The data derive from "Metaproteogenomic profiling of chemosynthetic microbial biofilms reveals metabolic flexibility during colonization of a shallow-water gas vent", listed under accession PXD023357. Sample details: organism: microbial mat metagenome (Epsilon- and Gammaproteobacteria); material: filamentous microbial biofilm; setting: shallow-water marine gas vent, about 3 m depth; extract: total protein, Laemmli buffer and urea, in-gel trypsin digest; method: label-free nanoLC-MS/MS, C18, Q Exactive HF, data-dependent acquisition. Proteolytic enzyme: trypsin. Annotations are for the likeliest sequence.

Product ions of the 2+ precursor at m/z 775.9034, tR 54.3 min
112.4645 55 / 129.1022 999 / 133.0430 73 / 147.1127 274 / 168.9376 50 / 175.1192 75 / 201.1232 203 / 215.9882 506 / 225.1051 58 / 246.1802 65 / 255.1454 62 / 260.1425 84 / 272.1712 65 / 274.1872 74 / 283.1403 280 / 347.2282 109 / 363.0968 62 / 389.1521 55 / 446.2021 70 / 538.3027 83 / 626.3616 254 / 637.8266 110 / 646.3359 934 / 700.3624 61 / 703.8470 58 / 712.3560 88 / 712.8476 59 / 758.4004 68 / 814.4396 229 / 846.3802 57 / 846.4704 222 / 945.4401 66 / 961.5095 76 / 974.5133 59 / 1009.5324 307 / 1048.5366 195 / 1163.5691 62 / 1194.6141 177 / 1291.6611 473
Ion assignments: 147.1127 -> y1+ | 246.1802 -> y2+ | 347.2282 -> y3+ | 846.4704 -> y8+ | 1009.5324 -> y9+ | 1194.6141 -> y11+ | 1291.6611 -> y12+ | 646.3359 -> y12++ | 260.1425 -> b2+ | 129.1022 -> y1-H2O+ | 637.8266 -> y12-NH3++ | 201.1232 -> internal VT | 283.1403 -> internal PGQ | 446.2021 -> internal PGQY
Peptide candidates:
  KMPGQYGNTQVTVK 0.99
PTMs: none | Monoisotopic mass: 1549.7923 Da | Error: -0.0 ppm | Matched intensity: 63% | Bond coverage: 7 of 13 | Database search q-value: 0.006 | Observed mass: 1549.792 Da